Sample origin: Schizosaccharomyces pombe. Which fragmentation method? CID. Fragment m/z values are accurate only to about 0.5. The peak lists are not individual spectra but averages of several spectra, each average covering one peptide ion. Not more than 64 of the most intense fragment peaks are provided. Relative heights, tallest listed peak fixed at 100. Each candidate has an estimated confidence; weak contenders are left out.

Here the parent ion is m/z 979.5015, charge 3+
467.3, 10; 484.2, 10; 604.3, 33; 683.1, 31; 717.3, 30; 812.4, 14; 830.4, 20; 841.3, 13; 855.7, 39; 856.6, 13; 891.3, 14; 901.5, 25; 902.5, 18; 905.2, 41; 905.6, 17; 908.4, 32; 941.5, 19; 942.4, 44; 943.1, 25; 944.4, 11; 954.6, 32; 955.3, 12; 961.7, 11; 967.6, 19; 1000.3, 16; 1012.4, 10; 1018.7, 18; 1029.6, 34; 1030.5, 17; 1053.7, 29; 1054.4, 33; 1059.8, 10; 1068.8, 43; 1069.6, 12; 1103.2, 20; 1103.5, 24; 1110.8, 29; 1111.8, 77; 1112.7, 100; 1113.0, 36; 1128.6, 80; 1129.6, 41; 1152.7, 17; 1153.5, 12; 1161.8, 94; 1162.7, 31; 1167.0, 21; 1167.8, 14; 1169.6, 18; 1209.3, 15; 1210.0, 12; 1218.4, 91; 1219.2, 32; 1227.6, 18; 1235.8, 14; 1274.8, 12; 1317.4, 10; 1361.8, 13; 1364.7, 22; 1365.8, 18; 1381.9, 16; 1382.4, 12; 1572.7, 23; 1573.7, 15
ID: DVSSIIVSHDSGFLDHVVQAIIHYER (confidence 0.99)
Mods: none
Elemental formula: C131H202N36O41
Calculated monoisotopic mass: 2935.4828 Da
Share of listed intensity explained: 68%
Protein match: Elongation factor 3 (tef3, O94489)
Location: 596-621
Protein's organism: Schizosaccharomyces pombe
Stretches of unproven order: V7-S8, S11-D15
Interpreted peaks: y3 (467.3), y4 (604.3), y5 (717.3), y6 (830.4), y7 (901.5), y8 (1029.6), y9 (1128.6), y10 (1227.6), y11 (1364.7), y11 2+ (683.1), y16 2+ (942.4), y17 2+ (1000.3), y18 2+ (1068.8), y20 2+ (1161.8), y21 2+ (1218.4), y22 2+ (1274.8), y24 2+ (1361.8), y24 3+ (908.4), y25 3+ (941.5), b15 (1572.7), b16 2+ (855.7), b17 2+ (905.2), b18 2+ (954.6), b19 2+ (1018.7), b20 2+ (1054.4), b21 2+ (1110.8), b22 2+ (1167.0), b23 2+ (1235.8), b24 2+ (1317.4), b25 2+ (1381.9), y19-H2O 2+ (1103.2), y20-H2O 2+ (1152.7), y21-H2O 2+ (1209.3), b5-H2O (484.2), a12 (1169.6), y6-H2O or y21 3+ (812.4), y7 isotope (902.5), y8 isotope (1030.5), y9 isotope (1129.6), y11 isotope (1365.8), b15 isotope (1573.7)